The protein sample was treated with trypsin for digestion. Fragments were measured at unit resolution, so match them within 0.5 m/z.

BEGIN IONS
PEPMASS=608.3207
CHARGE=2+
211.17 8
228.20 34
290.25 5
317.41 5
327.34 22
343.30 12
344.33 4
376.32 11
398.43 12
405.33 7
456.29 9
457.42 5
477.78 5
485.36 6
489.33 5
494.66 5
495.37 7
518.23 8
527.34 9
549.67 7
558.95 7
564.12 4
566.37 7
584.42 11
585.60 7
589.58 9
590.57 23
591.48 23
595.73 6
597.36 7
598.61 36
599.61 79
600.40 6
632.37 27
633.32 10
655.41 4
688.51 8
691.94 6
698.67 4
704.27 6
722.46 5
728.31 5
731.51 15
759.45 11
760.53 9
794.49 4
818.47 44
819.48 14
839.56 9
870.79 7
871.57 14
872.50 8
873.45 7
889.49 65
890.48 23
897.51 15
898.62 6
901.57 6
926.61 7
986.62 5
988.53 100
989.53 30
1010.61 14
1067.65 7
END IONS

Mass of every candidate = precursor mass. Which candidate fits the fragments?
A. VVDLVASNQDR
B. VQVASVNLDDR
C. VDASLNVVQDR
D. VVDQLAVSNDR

Answer: B (VQVASVNLDDR). Matched fragment ions of the b and y series: 4 for A, 17 for B, 4 for C and 4 for D.

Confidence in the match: secure
Peak labels:
  290.25 y2
  405.33 y3
  518.23 y4
  632.37 y5
  731.51 y6
  818.47 y7
  889.49 y8
  988.53 y9
  558.95 y10++
  228.20 b2
  327.34 b3
  398.43 b4
  485.36 b5
  584.42 b6
  926.61 b9
  871.57 y8-H2O
  211.17 b2-NH3
  566.37 b6-H2O
  794.49 b8-NH3
  599.61 parent-H2O++
  633.32 y5 M+1
  819.48 y7 M+1
  890.48 y8 M+1
  989.53 y9 M+1